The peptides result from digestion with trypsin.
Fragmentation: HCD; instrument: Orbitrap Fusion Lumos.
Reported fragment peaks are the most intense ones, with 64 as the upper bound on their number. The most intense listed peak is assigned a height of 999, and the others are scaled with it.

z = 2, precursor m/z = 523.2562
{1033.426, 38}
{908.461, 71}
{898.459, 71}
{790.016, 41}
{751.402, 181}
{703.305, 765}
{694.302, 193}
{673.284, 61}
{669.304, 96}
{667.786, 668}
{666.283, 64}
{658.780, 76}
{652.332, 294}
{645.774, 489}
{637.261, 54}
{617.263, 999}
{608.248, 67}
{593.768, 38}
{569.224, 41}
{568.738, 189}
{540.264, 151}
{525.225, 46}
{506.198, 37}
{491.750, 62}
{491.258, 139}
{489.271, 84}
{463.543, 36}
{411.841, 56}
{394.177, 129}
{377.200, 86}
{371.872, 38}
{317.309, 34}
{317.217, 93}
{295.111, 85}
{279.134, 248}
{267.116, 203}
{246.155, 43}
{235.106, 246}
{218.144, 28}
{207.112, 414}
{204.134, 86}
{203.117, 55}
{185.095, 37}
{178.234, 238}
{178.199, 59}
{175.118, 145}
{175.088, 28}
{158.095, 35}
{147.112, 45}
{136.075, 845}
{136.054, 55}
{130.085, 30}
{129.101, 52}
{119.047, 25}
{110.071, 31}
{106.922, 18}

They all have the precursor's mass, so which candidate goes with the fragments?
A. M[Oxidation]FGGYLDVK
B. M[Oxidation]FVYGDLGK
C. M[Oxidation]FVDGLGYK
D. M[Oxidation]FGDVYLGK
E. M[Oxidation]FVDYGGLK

B.

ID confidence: very high
Ion assignments: y1 147.112, y2 204.134, y3 317.217, y5 489.271, y6 652.332, y7 751.402, y8 898.459, b2 295.111, b3 394.177, y1-H2O 129.101, y1-NH3 130.085, a2 267.116, precursor-CH4SO++ 491.258, Y immonium 136.075